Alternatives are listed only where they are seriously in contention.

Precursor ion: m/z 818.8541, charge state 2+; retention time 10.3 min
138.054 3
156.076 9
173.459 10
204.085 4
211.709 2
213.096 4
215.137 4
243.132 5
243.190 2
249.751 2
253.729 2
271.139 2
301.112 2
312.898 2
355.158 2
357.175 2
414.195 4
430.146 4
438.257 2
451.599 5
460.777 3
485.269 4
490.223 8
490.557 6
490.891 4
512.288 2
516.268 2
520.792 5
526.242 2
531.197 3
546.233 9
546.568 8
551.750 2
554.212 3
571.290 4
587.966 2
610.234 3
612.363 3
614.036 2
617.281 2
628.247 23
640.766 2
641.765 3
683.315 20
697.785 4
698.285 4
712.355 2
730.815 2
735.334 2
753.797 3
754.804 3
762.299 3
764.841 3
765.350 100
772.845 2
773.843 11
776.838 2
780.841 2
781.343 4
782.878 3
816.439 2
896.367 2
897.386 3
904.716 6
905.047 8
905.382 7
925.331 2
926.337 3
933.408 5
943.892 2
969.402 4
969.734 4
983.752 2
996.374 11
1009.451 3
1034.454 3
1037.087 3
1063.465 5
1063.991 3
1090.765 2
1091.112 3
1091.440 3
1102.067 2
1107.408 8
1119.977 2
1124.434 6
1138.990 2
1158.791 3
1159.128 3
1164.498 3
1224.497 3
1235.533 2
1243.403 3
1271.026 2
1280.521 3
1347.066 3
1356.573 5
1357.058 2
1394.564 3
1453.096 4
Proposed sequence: IENGVQAC[Carbamidomethyl]HPTGC[Carbamidomethyl]GH
Estimated confidence: almost certain, 99%
Chemical formula: C65H101N23O23S2 | Calculated monoisotopic mass: 1635.6882 Da | Precursor mass error: +3.3 ppm | Matched intensity: 25% | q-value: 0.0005 | Neutral mass: 1635.694 Da | Residues whose order the peaks leave open: C8-H9, G12-C13
Labelled peaks: 156.076 y1 | 213.096 y2 | 215.137 a2 | 243.132 b2 | 271.139 internal NGV | 301.112 internal ENG | 357.175 b3 | 414.195 b4 | 430.146 y4 | 531.197 y5 | 554.212 y10-17^2 | 610.234 y6-18 | 628.247 y6 | 640.766 y12^2 | 697.785 y13^2 | 698.285 y13^2 isotope | 712.355 b7 | 753.797 y14-17^2 | 762.299 y14^2 | 925.331 y8 | 926.337 y8 isotope | 996.374 y9 | 1009.451 b9 | 1107.408 y10-17 | 1124.434 y10 | 1280.521 y12 | 1394.564 y13

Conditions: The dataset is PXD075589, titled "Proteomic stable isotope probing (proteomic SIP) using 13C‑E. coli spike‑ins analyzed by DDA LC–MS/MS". Benchmarking of proteomic stable isotope probing: peptides from E. coli grown with defined 13C enrichment (2%, 5%, 50%) were spiked into mouse fecal microbiome peptides at 10:1 or 100:1 ratios, in triplicate. The aim was to assess detection and atom% quantification of labeled peptides in a complex community background. Sample details: organism: mouse gut microbiome with Escherichia coli spike-in; material: feces peptides spiked with E. coli peptides; treatment: 13C-labeled E. coli peptide spike-in; dose: 50 atom% 13C. Digested with trypsin. MS instrument: Orbitrap Fusion | fragmentation: HCD.